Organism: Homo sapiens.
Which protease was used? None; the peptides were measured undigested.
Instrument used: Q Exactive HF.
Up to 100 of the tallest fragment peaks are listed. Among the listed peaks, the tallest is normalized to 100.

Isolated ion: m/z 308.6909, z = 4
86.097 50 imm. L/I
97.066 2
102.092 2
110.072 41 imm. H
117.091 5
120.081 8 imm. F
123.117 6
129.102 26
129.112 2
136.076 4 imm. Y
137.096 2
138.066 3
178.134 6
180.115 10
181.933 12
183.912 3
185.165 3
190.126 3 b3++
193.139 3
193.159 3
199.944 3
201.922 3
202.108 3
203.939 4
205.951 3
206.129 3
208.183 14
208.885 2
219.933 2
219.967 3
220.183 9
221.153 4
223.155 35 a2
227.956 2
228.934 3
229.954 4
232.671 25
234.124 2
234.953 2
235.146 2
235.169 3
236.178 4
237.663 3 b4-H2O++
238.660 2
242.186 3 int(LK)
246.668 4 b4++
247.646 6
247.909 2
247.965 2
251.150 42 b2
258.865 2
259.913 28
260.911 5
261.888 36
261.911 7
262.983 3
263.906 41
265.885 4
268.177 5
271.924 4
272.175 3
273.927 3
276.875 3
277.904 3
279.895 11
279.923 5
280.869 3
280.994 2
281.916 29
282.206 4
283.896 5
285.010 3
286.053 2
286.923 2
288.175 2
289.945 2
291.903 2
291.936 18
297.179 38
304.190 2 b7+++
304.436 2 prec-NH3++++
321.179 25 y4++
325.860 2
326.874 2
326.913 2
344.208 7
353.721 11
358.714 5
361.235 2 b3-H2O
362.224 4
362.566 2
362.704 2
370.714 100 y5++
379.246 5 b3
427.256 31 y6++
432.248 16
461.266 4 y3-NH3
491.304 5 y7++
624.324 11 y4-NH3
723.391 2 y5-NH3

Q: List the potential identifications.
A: HLKIVYRRF (98%)

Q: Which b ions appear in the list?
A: b2, b3, b4 and b7.

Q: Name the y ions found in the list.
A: y4, y5, y6 and y7.

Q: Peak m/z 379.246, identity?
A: Peak at m/z 379.246, assigned b3: the first 3 residues (HLK), charge 1+.

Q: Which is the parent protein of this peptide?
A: Large ribosomal subunit protein eL37 (RPL37, P61927), residues 66 to 74.